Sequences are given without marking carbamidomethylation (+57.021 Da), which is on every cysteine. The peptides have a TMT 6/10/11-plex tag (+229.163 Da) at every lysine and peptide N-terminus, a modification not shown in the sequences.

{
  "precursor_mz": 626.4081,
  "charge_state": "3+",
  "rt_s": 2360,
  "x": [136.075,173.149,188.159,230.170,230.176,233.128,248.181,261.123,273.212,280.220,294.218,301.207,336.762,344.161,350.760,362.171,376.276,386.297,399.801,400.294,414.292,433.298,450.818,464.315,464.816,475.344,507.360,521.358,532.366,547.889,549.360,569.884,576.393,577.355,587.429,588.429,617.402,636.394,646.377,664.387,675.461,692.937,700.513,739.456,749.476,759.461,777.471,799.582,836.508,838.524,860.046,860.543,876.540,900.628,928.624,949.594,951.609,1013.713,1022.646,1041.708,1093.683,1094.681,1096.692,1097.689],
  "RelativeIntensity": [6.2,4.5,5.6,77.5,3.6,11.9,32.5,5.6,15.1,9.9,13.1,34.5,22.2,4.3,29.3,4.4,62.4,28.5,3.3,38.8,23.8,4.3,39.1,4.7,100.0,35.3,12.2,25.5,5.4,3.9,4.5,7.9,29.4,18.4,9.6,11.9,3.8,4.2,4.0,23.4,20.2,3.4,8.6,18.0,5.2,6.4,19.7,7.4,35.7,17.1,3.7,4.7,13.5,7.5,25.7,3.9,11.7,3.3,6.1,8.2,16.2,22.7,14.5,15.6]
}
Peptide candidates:
1) KLVELPYTVK [high, 99%]
Calculated mass: 1876.2006 Da; Precursor error: +1.0 ppm; Bond coverage: 9 of 9; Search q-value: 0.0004
Assigned peaks: b_4^2 = 464.816, whole tag = 230.170, y_1 = 376.276, b_3^2 = 400.294, y_5 = 836.508, y_2 = 475.344, y_3 = 576.393, b_2^2 = 350.760, b_4 = 928.624, b_5^2 = 521.358, y_4 = 739.456, b_1^2 = 294.218, internal-PY-28 = 233.128, b_1 = 587.429, b_2 = 700.513, b_5 = 1041.708, b_6^2 = 569.884, a_4 = 900.628, b_3 = 799.582, Y immonium = 136.075, internal-PY = 261.123, internal-PYT = 362.171, internal-PYT-18 = 344.161, y_6 = 949.594, b_8-18^2 = 692.937, a_5 = 1013.713

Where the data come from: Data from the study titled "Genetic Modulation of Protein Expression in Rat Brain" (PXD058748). Taxon: Rattus norvegicus. The sample: material: whole brain. Protein digestion was performed with trypsin. Instrument = Orbitrap Fusion; fragmentation = HCD.